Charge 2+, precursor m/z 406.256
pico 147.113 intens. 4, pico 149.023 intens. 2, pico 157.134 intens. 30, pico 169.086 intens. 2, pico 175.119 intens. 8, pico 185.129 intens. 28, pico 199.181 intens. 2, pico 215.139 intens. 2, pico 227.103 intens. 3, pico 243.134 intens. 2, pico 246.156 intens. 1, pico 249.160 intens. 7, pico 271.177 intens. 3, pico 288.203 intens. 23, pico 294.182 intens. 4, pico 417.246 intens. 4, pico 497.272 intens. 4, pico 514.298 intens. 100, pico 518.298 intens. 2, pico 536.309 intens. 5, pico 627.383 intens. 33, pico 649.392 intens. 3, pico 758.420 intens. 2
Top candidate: LALPELR
Confidence in the match: 0.70
Neutral mass: 810.497 Da
Annotation:
* 157.134 = a2+
* 175.119 = y1+
* 185.129 = b2+
* 215.139 = internal EL-CO
* 227.103 = internal PE
* 243.134 = internal EL
* 271.177 = y2-NH3+
* 288.203 = y2+
* 417.246 = y3+
* 497.272 = y4-NH3+
* 514.298 = y4+
* 627.383 = y5+

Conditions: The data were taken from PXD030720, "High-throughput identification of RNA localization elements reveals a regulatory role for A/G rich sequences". The sample was sourced from Mus musculus. Proteolysis: trypsin. Tandem mass spectra were obtained on Q Exactive HF. Where isotope peaks gave a fragment's charge, it was converted to its singly charged m/z.